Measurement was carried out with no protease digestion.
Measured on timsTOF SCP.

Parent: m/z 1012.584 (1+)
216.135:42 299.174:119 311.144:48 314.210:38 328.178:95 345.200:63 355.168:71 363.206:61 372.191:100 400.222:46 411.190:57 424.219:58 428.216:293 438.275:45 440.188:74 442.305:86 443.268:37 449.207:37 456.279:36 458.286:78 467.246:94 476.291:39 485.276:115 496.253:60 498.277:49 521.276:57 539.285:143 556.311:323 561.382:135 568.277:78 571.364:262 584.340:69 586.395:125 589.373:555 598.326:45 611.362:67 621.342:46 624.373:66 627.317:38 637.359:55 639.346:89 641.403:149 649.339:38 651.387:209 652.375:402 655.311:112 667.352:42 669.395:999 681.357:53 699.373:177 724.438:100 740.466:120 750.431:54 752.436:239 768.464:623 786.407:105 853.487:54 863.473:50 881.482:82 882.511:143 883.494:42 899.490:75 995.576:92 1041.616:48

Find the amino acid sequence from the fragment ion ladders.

The precursor, m/z 1012.584 with charge state 1+, has neutral mass 1011.577 Da.

y-ion ladder, read starting at the C-terminus, from H2O plus a proton (19.018):
y 699.373: +680.355 = residues not identified by this step
y 786.407: +87.034 = S
y 899.490: +113.083 = L/I
Last y ion to whole peptide (MH+): 113.09 = L/I

b ions in order from the N-terminus, measured from a proton (1.007):
b 314.210: +313.203 = residues not identified by this step
b 442.305: +128.095 = K
b 589.373: +147.068 = F
b 752.436: +163.063 = Y
b 881.482: +129.046 = E
Subtract the last b ion from the whole peptide (MH+, less water): 113.09 = L/I

It matches LLSKFYEL, which is 1011.564 Da by calculation. These steps cannot tell L from I.

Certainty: high, 99%
What each peak is: 314.210 is b3, 363.206 is internal SKF, 440.188 is internal FYE, 442.305 is b4, 476.291 is internal LSKF, 561.382 is a5, 568.277 is internal KFYE, 571.364 is b5-H2O, 589.373 is b5, 681.357 is y5-H2O, 699.373 is y5, 724.438 is a6, 752.436 is b6, 786.407 is y6, 853.487 is a7, 863.473 is b7-H2O, 881.482 is b7, 899.490 is y7